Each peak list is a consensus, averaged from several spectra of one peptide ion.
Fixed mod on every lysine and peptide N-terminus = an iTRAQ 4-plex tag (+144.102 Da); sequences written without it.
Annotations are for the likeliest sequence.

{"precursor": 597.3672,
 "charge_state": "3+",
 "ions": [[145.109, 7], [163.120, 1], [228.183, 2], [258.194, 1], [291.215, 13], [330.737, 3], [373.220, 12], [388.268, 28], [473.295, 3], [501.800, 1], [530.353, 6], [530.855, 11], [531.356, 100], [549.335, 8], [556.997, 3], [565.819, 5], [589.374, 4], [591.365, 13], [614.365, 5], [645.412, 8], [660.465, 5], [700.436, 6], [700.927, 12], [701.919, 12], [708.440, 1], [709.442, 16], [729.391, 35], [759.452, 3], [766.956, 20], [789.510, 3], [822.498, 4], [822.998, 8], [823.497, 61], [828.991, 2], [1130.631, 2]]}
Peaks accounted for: 291.215 [y1 +K], 388.268 [y2 +P], 660.465 [y3 +K], 330.737 [y3(2+)], 789.510 [y4 +E], 531.356 [y5(2+) +K], 645.412 [y7(2+) +LD], 709.442 [y8(2+) +Q], 473.295 [y8(3+)], 766.956 [y9(2+) +D], 258.194 [b1 +L], 373.220 [b2 +D], 614.365 [b4 +QL], 729.391 [b5 +D], 1130.631 [b7 +KE], 565.819 [b7(2+)], 701.919 [b8(2+) +K], 700.436 [y8-18(2+)], 700.927 [y8-17(2+)], 591.365 [prec-18(3+)], 145.109 [whole tag]
Hits: {"LDQLDKEKPK": 0.99}
Modifications: only the fixed ones; Theoretical neutral mass: 1789.0797 Da; Explained intensity: 73%; Bonds covered: 9 of 9; Protein match: High molecular weight rhoptry protein 3 (RhopH3, Q8I395); Residues the ladder does not order: none

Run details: The sample was obtained from Plasmodium falciparum. Peptide fragmentation: HCD.